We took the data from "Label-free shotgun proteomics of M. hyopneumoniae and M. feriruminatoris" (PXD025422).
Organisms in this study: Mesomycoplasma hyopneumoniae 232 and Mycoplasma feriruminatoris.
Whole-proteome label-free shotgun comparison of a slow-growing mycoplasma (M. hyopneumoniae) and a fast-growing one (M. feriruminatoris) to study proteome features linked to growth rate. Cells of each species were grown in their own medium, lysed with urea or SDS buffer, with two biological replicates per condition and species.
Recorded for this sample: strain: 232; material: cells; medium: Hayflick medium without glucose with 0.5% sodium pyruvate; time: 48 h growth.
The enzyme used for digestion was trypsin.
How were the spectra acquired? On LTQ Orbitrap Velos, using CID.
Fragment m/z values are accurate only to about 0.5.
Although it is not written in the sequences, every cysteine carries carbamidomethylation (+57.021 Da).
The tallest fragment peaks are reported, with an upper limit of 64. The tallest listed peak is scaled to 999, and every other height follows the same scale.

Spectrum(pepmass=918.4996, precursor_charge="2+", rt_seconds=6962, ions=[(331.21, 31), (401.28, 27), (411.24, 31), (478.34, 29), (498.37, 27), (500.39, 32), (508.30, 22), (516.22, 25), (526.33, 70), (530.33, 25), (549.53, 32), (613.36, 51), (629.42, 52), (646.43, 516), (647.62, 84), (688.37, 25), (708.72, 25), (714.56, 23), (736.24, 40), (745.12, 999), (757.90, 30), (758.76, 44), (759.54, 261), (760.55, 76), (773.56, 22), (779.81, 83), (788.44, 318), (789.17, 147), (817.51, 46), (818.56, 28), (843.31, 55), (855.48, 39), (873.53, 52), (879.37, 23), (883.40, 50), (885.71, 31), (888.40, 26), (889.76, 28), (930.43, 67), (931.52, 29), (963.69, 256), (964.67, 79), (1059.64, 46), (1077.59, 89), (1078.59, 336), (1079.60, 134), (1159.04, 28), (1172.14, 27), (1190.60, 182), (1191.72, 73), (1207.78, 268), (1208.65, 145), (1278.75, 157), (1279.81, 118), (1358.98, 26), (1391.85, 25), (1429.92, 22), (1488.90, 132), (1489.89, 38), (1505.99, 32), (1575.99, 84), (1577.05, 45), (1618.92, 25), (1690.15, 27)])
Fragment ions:
478.34	y_4
549.53	y_5
646.43	y_6
759.54	y_7
963.69	y_9
1078.59	y_10
1207.78	y_11
1278.75	y_12
1391.85	y_13
1488.90	y_14
745.12	y_14++
1575.99	y_15
788.44	y_15++
873.53	b_8
930.43	b_9
1077.59	b_10
1190.60	b_11
1618.92	b_15
855.48	b_8-H2O
1059.64	b_10-H2O
530.33	a_5
647.62	y_6 isotope
760.55	y_7 isotope
931.52	b_9 isotope
964.67	y_9 isotope
1079.60	y_10 isotope
1191.72	b_11 isotope
1208.65	y_11 isotope
1279.81	y_12 isotope
1489.89	y_14 isotope
1577.05	y_15 isotope
Putative peptide: FISPLAEDGFLPAFLAK
How sure: 0.99
Other contenders: none close
Mods: none
Precursor error: -1.2 ppm
Share of listed intensity explained: 79%
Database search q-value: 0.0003
Protein match: Amino acid permease (potE, Q601A2)
Protein's organism: Mesomycoplasma hyopneumoniae
Neutral mass: 1834.985 Da
Order not shown by the fragments: F1-I2, F14-L15, A16-K17